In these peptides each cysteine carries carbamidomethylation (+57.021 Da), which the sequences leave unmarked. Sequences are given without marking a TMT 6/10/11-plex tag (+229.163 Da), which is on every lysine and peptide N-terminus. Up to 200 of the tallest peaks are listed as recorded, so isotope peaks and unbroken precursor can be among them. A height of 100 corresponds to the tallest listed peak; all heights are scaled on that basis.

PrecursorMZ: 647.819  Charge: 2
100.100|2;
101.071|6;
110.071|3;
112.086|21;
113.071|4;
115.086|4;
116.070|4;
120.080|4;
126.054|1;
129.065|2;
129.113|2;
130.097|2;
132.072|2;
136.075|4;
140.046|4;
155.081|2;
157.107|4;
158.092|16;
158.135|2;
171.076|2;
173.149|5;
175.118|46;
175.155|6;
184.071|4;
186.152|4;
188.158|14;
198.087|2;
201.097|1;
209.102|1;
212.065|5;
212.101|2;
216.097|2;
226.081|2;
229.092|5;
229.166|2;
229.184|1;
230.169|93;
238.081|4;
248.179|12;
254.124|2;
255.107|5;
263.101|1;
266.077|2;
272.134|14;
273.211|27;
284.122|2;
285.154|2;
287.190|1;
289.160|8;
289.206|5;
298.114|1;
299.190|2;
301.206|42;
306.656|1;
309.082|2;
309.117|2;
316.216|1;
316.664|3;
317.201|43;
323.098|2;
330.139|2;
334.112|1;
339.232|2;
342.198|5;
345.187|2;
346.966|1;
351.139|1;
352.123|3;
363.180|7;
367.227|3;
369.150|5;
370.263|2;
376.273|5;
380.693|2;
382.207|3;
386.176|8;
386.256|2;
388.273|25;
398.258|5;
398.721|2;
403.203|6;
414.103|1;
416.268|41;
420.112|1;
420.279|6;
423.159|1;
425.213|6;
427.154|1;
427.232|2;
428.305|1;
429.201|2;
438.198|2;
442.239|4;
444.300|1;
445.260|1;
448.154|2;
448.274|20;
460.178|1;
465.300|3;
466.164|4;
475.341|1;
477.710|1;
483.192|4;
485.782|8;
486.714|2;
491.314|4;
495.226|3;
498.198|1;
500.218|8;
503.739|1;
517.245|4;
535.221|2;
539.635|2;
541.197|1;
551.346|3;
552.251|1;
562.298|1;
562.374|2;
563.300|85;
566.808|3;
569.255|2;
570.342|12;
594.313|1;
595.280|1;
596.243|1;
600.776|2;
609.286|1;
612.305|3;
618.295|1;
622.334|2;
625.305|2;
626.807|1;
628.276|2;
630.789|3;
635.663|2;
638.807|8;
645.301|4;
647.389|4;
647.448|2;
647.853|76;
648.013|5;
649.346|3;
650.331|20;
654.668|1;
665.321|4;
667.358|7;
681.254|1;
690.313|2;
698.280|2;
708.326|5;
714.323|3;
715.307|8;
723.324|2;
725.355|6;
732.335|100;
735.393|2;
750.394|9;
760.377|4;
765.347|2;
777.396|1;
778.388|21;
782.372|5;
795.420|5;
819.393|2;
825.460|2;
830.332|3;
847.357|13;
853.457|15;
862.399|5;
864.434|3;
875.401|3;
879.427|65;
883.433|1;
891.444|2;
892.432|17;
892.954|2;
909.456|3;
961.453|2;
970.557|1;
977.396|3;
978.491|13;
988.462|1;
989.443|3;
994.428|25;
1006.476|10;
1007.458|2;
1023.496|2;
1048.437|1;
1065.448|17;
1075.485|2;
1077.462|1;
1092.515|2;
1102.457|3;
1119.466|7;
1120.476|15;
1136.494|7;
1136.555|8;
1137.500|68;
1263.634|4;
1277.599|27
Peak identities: 101.071 [imm Q], 112.086 [imm R-NH3], 120.080 [imm F], 129.113 [imm R], 157.107 [y1-H2O], 158.092 [y1-NH3], 175.118 [y1], 198.087 [int(SQ-H2O)], 201.097 [int(NN-CO)], 216.097 [int(SQ)], 229.092 [int(NN)], 230.169 [cleaved tag], 263.101 [int(FD)], 272.134 [y2-NH3], 273.211 [a1], 289.160 [y2], 301.206 [b1], 330.139 [int(SQN)], 386.176 [y3-NH3], 403.203 [y3], 420.279 [a2], 448.274 [b2], 500.218 [y4-NH3], 517.245 [y4], 563.300 [b3], 622.334 [a4], 628.276 [y5-NH3], 638.807 [precursor-H2O++], 645.301 [y5], 650.331 [b4], 714.323 [y6-H2O], 715.307 [y6-NH3], 732.335 [y6], 750.394 [a5], 760.377 [b5-H2O], 778.388 [b5], 830.332 [y7-NH3], 847.357 [y7], 864.434 [a6], 875.401 [b6-NH3], 892.432 [b6], 977.396 [y8-NH3], 988.462 [b7-H2O], 989.443 [b7-NH3], 994.428 [y8], 1006.476 [b7]
Best match: AFDSQNNNR
Chance of being right: 99%
Modifications: only the fixed ones | Theoretical neutral mass: 1293.6265 Da | Share of listed intensity explained: 46% | Bond coverage: 8 of 8 | Protein's organism: Nematostella vectensis | Observed mass: 1293.623 Da

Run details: The sample was taken from Nematostella vectensis. Experimental condition: material: decellularized mesoglea (extracellular matrix). The digesting enzyme was trypsin. The peptides were measured on Q Exactive.